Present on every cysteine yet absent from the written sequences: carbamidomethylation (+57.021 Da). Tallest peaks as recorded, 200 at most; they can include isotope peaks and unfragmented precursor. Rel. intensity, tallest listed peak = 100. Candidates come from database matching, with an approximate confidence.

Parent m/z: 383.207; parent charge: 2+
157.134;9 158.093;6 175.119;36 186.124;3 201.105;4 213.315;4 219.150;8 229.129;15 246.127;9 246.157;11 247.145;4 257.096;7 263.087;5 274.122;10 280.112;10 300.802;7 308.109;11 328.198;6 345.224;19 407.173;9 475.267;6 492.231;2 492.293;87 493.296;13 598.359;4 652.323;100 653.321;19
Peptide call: MAAFGLR (0.80)
Precursor neutral mass: 764.399 Da
Identified fragments:
mz,ion
175.12,y1+
345.22,y3+
492.29,y4+
274.12,b3+
158.09,y1-NH3+
328.20,y3-NH3+
475.27,y4-NH3+
246.13,a3+
493.30,y4+ M+1

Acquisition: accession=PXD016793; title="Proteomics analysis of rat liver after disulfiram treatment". The sample material stems from Rattus norvegicus. Experimental condition: strain: Sprague-Dawley; material: liver; treatment: disulfiram; dose: 100 mg/kg body weight; medium: standard diet; time: 12 weeks. The peptides result from digestion with trypsin. Note that the data were acquired on Q Exactive with HCD fragmentation.